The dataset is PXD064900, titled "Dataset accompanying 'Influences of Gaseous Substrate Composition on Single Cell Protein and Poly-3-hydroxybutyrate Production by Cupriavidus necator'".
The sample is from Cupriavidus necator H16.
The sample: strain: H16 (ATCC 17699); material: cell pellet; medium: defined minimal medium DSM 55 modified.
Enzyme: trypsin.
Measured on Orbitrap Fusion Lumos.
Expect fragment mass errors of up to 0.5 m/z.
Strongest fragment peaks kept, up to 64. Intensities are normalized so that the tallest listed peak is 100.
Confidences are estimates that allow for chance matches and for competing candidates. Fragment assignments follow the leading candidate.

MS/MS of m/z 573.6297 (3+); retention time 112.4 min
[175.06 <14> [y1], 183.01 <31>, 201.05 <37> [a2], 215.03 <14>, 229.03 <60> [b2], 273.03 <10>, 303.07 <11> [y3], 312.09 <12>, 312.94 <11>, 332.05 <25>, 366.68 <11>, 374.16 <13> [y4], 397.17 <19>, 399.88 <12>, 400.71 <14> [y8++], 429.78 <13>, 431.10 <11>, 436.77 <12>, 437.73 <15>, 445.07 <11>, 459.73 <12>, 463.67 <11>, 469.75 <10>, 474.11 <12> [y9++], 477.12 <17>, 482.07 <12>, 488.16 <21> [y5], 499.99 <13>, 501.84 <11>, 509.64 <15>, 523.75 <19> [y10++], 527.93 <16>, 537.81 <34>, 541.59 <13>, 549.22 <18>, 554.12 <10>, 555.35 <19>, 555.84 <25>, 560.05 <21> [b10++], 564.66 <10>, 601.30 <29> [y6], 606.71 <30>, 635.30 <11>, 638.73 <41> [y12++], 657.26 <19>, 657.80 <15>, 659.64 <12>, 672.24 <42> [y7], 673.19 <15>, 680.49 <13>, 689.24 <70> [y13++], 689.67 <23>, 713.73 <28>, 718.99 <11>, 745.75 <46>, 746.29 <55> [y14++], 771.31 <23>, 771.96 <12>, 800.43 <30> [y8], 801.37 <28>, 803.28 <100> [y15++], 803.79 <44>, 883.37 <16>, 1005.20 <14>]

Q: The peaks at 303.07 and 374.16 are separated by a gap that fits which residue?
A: It works out to 71.09, which fits alanine (A) (residue mass 71.04).

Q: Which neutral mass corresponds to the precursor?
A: Subtract 1.00728 from the m/z and multiply the result by 3: 1717.867 Da.

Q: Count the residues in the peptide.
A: It contains 16 residues.

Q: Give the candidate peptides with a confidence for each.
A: IDITDDVM[Oxidation]KALNAGAR
Match probability: 0.99

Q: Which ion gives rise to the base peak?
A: mz=803.28; ion=y15++; description=the last 15 residues (DITDDVMKALNAGAR), charge 2+

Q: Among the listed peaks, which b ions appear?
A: b2 and b10.

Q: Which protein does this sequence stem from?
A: Hypothetical outer membrane protein (H16_A2046, Q0KA25), residues 160 to 175.

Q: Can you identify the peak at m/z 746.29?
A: The ion y14++ gives the peak at m/z 746.29; it corresponds to the last 14 residues (ITDDVMKALNAGAR), charge 2+.